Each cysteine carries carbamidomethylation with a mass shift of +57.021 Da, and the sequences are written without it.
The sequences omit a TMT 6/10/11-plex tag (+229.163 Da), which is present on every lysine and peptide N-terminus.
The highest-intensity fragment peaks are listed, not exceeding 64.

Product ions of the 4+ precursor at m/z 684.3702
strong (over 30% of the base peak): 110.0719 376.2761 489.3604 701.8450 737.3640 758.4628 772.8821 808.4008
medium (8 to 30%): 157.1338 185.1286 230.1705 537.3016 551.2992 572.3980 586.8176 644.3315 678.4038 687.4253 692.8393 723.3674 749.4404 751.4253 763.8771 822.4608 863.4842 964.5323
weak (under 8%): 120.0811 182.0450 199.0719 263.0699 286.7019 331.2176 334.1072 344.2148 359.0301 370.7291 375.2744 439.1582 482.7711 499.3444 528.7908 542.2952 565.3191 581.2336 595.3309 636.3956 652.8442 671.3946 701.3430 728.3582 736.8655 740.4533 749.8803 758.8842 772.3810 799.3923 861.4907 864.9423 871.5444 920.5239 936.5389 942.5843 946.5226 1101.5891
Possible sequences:
  TFSLANTHADDAAAIAIADM(ox)LK | almost certain
Modifications: oxidation on M20 | Formula: C114[13C]8H198N28[15N]2O38S | Precursor mass error: +3.8 ppm | Matched intensity: 89% | Backbone bonds with an ion: 19 of 21 | Protein: Leiomodin-2 (Lmod2, Q3UHZ5) | Location: 251-272 | Organism: Mus musculus | Neutral mass: 2733.452 Da
Marked peaks:
ion	m/z
imm H	110.0719
imm F	120.0811
int. LA-CO	157.1338
int. LA	185.1286
intact tag	230.1705
int. DM(ox)	263.0699
b1	331.2176
int. ADM(ox)	334.1072
y1	376.2761
int. HADD	439.1582
y2	489.3604
b8-H2O++	542.2952
b8++	551.2992
b3	565.3191
y3-CH4SO	572.3980
b9++	586.8176
y3	636.3956
b10++	644.3315
b4	678.4038
y4-CH4SO	687.4253
b11-H2O++	692.8393
b11++	701.8450
b12-H2O++	728.3582
b12++	737.3640
b5	749.4404
y4	751.4253
y5-CH4SO	758.4628
b13-H2O++	763.8771
b13++	772.8821
b14-H2O++	799.3923
b14++	808.4008
y5	822.4608
b6	863.4842
b15++	864.9423
y6-CH4SO	871.5444
a7	936.5389
y7-CH4SO	942.5843
b7-H2O	946.5226
b7	964.5323
b8	1101.5891

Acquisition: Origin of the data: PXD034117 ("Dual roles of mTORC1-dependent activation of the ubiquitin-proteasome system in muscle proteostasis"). Origin (species): Mus musculus. Sample conditions: material: skeletal muscle. Digested with trypsin. Run on Q Exactive HF.